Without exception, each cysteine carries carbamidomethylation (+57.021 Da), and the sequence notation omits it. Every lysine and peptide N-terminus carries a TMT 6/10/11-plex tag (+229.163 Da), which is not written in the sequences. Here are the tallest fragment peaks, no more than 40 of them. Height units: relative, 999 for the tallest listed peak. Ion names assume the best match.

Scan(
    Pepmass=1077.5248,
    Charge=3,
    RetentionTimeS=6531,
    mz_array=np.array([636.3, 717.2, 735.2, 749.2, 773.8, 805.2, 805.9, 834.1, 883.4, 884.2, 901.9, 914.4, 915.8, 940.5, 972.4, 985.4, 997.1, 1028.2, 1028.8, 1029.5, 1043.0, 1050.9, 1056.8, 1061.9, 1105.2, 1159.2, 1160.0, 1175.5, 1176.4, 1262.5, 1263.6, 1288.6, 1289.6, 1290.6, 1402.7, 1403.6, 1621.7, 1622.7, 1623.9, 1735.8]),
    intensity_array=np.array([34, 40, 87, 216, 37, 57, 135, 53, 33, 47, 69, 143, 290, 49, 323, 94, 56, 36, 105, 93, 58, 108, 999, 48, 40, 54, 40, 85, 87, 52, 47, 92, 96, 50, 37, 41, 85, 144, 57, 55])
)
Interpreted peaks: 636.3 b3, 749.2 b9++, 773.8 y14-H2O++, 805.9 b10++, 834.1 b11++, 914.4 y9, 915.8 b12++, 972.4 b13++, 985.4 y18++, 1028.8 b14++, 1159.2 b16++, 1175.5 y11, 1262.5 b7, 1263.6 b7 isotope, 1288.6 y12, 1621.7 y15
Leading candidate: NYEFM[Oxidation]W[Dioxidation]NPHLGYILTCPSNLGTGLR
Certainty: less likely, 35%
Also possible: none of these [more likely than not, 65%]
Measured neutral mass: 3229.553 Da

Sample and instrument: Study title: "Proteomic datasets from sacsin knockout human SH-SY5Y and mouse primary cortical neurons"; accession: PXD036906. The sample was obtained from Mus musculus. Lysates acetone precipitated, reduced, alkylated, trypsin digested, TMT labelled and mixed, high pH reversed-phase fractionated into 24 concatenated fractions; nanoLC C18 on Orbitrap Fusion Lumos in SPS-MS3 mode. Enzyme used for proteolysis: trypsin. Peptide fragmentation: CID. MS2 resolution: low (0.5 m/z tolerance).